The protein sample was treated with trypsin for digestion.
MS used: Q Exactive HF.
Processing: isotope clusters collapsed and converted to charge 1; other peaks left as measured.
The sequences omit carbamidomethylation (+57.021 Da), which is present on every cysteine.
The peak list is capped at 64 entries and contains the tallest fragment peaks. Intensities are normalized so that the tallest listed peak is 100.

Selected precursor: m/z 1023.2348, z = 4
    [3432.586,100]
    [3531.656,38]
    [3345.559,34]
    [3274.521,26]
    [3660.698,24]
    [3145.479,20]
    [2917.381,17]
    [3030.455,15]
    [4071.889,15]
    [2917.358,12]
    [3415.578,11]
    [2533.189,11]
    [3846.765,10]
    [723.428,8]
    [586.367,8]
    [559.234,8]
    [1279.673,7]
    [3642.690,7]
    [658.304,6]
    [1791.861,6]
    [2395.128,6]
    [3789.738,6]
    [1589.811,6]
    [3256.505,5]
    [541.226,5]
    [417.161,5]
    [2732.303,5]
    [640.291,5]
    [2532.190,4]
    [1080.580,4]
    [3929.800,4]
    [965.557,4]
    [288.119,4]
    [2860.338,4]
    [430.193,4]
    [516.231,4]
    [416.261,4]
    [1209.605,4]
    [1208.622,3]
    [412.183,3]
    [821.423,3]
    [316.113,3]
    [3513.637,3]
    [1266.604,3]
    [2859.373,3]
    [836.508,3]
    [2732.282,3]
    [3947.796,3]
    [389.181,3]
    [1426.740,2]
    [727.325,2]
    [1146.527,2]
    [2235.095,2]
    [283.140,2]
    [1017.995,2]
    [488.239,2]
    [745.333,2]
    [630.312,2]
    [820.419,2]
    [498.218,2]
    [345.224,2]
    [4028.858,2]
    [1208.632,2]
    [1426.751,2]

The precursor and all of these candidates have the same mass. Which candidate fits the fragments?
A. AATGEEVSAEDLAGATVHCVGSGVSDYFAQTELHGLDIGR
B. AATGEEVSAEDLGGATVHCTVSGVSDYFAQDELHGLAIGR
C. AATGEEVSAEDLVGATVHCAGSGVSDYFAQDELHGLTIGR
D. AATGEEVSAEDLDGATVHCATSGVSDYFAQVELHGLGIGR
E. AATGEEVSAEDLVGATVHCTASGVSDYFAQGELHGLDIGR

B
In terms of matched b and y ions, the counts are 16 for A, 34 for B, 16 for C, 16 for D and 16 for E.

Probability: 0.99
Labelled peaks: y3+ = 345.224 | y4+ = 416.261 | y6+ = 586.367 | y7+ = 723.428 | y8+ = 836.508 | y9+ = 965.557 | y10+ = 1080.580 | y11+ = 1208.632 | y12+ = 1279.673 | y13+ = 1426.740 | y14+ = 1589.811 | y16+ = 1791.861 | y19++ = 1017.995 | y21+ = 2235.095 | y22+ = 2395.128 | y23+ = 2532.190 | y23++ = 1266.604 | y25+ = 2732.303 | y27+ = 2860.338 | y28+ = 2917.381 | y29+ = 3030.455 | y30+ = 3145.479 | y31+ = 3274.521 | y32+ = 3345.559 | y33+ = 3432.586 | y34+ = 3531.656 | y35+ = 3660.698 | y36+ = 3789.738 | y37+ = 3846.765 | y38+ = 3947.796 | b5+ = 430.193 | b6+ = 559.234 | b7+ = 658.304 | b8+ = 745.333 | y31-H2O+ = 3256.505 | y33-NH3+ = 3415.578 | y34-H2O+ = 3513.637 | y35-H2O+ = 3642.690 | y38-H2O+ = 3929.800 | b4-H2O+ = 283.140 | b5-H2O+ = 412.183 | b6-H2O+ = 541.226 | b7-H2O+ = 640.291 | b8-H2O+ = 727.325 | a7+ = 630.312 | internal TGE = 288.119 | internal GEE = 316.113 | internal TGEE = 417.161 | y23+ iso1 = 2533.189